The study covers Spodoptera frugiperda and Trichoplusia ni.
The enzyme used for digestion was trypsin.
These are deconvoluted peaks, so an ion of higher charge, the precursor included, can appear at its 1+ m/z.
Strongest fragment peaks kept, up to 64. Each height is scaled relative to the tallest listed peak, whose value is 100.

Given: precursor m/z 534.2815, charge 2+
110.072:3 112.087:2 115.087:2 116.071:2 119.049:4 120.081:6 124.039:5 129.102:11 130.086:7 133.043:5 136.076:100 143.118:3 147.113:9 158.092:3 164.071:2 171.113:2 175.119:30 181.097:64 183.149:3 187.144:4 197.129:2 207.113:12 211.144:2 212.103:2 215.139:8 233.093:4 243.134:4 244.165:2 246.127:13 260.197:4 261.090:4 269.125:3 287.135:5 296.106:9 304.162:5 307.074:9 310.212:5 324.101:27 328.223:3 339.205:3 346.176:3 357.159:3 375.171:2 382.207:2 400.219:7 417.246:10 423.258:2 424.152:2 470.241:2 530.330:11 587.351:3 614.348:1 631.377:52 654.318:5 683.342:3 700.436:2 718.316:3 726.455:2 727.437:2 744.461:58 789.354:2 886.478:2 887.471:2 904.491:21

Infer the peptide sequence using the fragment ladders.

With m/z 534.2815 and charge 2+, the precursor has a neutral mass of 1066.548 Da.

y series, read from the C-terminus, beginning at water plus a proton (19.018):
y1 175.119: +156.101 = R
y2 304.162: +129.043 = E
y3 417.246: +113.084 = L/I
y4 530.330: +113.084 = L/I
y5 631.377: +101.047 = T
y6 744.461: +113.084 = L/I
y7 904.491: +160.030 = C(+57.02)
From the last y ion to the whole peptide (MH+): 163.06 = Y

Assigned peptide YC(cam)ITILER, theoretical mass 1066.548 Da. Telling L from I takes more than these masses.

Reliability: almost certain, 99%
Fragment annotation:
112.087 → Imm-R-NH3
133.043 → Imm-C(cam)
136.076 → Imm-Y
158.092 → y1-NH3
175.119 → y1
187.144 → int. IT-CO
197.129 → int. IT-H2O
215.139 → int. IT
243.134 → int. LE
287.135 → y2-NH3
296.106 → a2
304.162 → y2
310.212 → int. ITI-H2O
324.101 → b2
328.223 → int. ITI
357.159 → int. C(cam)IT-H2O
375.171 → int. C(cam)IT
400.219 → y3-NH3
417.246 → y3
530.330 → y4
614.348 → y5-NH3
631.377 → y5
726.455 → y6-H2O
727.437 → y6-NH3
744.461 → y6
886.478 → y7-H2O
887.471 → y7-NH3
904.491 → y7